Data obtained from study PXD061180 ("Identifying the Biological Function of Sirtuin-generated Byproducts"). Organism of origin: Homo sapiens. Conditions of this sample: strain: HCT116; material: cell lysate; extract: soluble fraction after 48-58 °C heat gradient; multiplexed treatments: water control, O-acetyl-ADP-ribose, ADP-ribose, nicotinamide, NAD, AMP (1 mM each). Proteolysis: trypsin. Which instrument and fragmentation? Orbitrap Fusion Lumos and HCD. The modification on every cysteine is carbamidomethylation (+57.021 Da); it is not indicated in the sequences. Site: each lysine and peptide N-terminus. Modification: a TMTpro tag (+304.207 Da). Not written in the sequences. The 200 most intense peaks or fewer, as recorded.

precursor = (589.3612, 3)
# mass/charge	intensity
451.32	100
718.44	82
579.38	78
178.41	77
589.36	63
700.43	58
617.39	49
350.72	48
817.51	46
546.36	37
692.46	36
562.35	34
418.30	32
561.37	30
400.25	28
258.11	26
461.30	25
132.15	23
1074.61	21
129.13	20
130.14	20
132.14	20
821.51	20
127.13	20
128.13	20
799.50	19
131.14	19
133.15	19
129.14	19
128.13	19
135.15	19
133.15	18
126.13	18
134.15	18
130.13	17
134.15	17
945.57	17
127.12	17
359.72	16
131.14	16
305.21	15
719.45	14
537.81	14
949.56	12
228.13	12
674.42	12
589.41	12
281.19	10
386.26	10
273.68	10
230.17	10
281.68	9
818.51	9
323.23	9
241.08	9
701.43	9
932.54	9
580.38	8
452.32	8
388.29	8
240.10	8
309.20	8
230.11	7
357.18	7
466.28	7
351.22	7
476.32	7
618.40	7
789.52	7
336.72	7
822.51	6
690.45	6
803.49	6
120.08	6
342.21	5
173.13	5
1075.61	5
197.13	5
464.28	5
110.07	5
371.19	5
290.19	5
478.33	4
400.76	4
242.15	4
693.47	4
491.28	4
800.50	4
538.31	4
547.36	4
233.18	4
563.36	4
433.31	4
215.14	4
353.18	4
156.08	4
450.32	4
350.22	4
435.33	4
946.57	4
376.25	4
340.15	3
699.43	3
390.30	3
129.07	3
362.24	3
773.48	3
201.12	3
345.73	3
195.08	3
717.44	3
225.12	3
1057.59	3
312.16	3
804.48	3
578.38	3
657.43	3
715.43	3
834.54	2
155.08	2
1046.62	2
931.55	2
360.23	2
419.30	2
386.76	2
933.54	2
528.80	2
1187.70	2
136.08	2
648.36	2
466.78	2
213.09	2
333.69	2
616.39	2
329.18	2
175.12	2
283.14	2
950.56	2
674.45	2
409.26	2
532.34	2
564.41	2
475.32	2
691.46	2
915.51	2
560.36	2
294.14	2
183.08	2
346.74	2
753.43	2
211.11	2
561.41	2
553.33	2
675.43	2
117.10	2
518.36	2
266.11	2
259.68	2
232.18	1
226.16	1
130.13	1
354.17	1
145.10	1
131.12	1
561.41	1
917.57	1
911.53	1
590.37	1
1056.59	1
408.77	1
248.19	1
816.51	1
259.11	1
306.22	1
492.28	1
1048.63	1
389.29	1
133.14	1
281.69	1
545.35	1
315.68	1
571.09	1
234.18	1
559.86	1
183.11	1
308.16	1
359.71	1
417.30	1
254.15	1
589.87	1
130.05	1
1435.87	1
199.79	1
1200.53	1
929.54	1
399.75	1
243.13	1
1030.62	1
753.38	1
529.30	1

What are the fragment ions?
126.13 is reporter ion, 127.12 is reporter ion, 127.13 is reporter ion, 128.13 is reporter ion, 128.13 is reporter ion, 129.13 is reporter ion, 129.14 is reporter ion, 130.13 is reporter ion, 130.13 is reporter ion, 130.14 is reporter ion, 131.14 is reporter ion, 131.14 is reporter ion, 132.14 is reporter ion, 132.15 is reporter ion, 133.14 is reporter ion, 133.15 is reporter ion, 133.15 is reporter ion, 134.15 is reporter ion, 134.15 is reporter ion, 135.15 is reporter ion, 173.13 is int(TV-CO), 183.11 is int(TV-H2O), 201.12 is int(TV), 215.14 is int(EL-CO), 225.12 is int(EL-H2O), 226.16 is y1²⁺, 228.13 is int(VQ), 230.11 is int(QE-CO), 240.10 is int(QE-H2O), 242.15 is int(LQ), 243.13 is int(EL), 258.11 is int(QE), 259.11 is int(QE) 13C, 281.68 is y2-NH3²⁺, 290.19 is y2²⁺, 305.21 is tag ion, 306.22 is tag ion 13C, 329.18 is int(TVQ), 346.74 is y3²⁺, 353.18 is int(QEL-H2O), 357.18 is int(VQE), 371.19 is int(QEL), 390.30 is a1, 418.30 is b1, 419.30 is b1 13C, 433.31 is y1-H2O, 451.32 is y1, 452.32 is y1 13C, 466.28 is y5-H2O²⁺, 466.78 is y5-H2O²⁺ 13C, 518.36 is a2, 546.36 is b2, 547.36 is b2 13C, 561.37 is y2-H2O, 562.35 is y2-NH3, 563.36 is y2-NH3 13C, 579.38 is y2, 580.38 is y2 13C, 589.36 is precursor³⁺, 617.39 is b3, 618.40 is b3 13C, 674.45 is y3-H2O, 675.43 is y3-NH3, 690.45 is a4, 691.46 is a4 13C, 692.46 is y3, 693.47 is y3 13C, 700.43 is b4-H2O, 701.43 is b4-H2O 13C, 718.44 is b4, 719.45 is b4 13C, 789.52 is a5, 799.50 is b5-H2O, 800.50 is b5-H2O 13C, 803.49 is y4-H2O, 804.48 is y4-NH3, 817.51 is b5, 818.51 is b5 13C, 821.51 is y4, 822.51 is y4 13C, 917.57 is a6, 931.55 is y5-H2O, 932.54 is y5-NH3, 933.54 is y5-NH3 13C, 945.57 is b6, 946.57 is b6 13C, 949.56 is y5, 950.56 is y5 13C, 1030.62 is y6-H2O, 1046.62 is a7, 1048.63 is y6, 1057.59 is b7-NH3, 1074.61 is b7, 1075.61 is b7 13C, 1187.70 is b8

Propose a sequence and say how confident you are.
1. LQATVQELQK, probability 0.99

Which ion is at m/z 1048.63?
At m/z 1048.63 the ion is y6, which denotes the last 6 residues (VQELQK), charge 1+.